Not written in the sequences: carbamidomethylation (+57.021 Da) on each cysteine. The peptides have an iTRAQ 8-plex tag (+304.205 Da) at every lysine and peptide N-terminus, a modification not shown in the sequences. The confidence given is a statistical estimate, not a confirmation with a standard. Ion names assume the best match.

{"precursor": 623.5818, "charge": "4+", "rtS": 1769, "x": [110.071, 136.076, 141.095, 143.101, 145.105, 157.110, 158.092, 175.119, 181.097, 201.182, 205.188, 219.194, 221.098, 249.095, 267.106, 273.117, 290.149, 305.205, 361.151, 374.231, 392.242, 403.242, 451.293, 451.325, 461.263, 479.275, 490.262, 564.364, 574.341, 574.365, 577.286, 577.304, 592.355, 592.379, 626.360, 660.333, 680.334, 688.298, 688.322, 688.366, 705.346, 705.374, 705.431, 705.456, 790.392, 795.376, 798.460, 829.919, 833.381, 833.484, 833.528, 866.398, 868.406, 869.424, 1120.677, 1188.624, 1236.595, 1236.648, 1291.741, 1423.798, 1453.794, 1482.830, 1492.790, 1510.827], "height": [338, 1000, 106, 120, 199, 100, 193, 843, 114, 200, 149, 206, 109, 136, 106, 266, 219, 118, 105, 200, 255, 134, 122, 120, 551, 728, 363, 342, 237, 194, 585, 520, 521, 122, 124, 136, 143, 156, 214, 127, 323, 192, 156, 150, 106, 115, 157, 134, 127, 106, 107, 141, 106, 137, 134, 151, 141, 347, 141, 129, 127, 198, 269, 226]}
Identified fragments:
ion	m/z
immonium Y	136.076
y1	175.119
b2	479.275
y5	577.286
b2-H2O	461.263
b3	592.355
y4	490.262
a3	564.364
immonium H	110.071
y6	705.346
b11-H2O	1492.790
y2-NH3	273.117
b1	392.242
b3-H2O	574.341
b11	1510.827
y2	290.149
y6-NH3	688.322
a11	1482.830
y1-NH3	158.092
b4	705.456
internal-PASLYQ	660.333
y14²⁺	829.919
b10	1423.798
y7	868.406
y1-H2O	157.110
ID: SSILQHERPASLYQSSIDR, probability 99%
Molecular formula: C100[13C]7H175N32[15N]O35
Theoretical neutral mass: 2490.3134 Da
Error: -6.1 ppm
Backbone bonds with an ion: 13 of 18
Protein match: Sorbin and SH3 domain containing 2 (SORBS2, A0ABI7X3K0)
Location: 334-352
Observed mass: 2490.298 Da
Order not shown by the fragments: H6-A10, S16-I17

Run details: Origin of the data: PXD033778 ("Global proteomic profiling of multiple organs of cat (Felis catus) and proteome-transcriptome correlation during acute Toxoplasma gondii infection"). The sample is from Felis catus. The sample: time: 7 days post-infection. The enzyme used for digestion was trypsin. Run on TripleTOF 5600.